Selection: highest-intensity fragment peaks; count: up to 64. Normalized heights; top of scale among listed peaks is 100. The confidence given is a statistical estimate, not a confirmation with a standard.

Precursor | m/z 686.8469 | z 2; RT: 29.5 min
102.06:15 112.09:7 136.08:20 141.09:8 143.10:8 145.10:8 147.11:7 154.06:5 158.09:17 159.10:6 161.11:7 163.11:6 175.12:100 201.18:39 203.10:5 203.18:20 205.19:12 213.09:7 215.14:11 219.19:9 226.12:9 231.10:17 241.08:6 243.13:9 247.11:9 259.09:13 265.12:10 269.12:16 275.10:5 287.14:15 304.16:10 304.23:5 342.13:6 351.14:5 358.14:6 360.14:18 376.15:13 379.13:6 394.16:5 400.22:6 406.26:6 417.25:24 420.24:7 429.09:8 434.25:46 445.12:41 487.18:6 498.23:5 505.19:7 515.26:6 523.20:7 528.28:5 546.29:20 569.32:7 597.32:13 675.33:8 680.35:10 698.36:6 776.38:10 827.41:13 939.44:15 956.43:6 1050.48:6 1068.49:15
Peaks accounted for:
102.06	immonium E
112.09	immonium R-NH3
136.08	immonium Y
158.09	y1-NH3
175.12	y1
203.10	internal TE-CO
213.09	internal TE-H2O
215.14	internal EI-CO
231.10	internal TE
241.08	internal EE-H2O
243.13	internal EI
247.11	internal YT-H2O
259.09	internal EE
265.12	internal YT
287.14	y2-NH3
304.16	y2
342.13	internal TEE-H2O
360.14	internal TEE
376.15	internal YTE-H2O
394.16	internal YTE
400.22	y3-NH3
406.26	a1
417.25	y3
434.25	b1
523.20	internal YTEE
528.28	y4-H2O
546.29	y4
569.32	a2
597.32	b2
675.33	y5
680.35	b3-H2O
698.36	b3
776.38	y6
827.41	b4
939.44	y7
Shortlist:
1) [+304.2054]-EYTEEIER - secure
Modified residues: an iTRAQ 8-plex tag on the N-terminus; Monoisotopic mass: 1371.6825 Da; Mass error: -2.4 ppm; Bonds covered: 7 of 7; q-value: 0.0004; Neutral mass: 1371.679 Da; Residues the ladder does not order: none

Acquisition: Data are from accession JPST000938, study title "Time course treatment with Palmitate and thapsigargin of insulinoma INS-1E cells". The sample under study is from Rattus rattus. Sample conditions: material: INS-1E insulinoma cells; strain: INS-1E. The proteins had been digested by trypsin. MS/MS on LTQ Orbitrap Velos, fragmentation by HCD.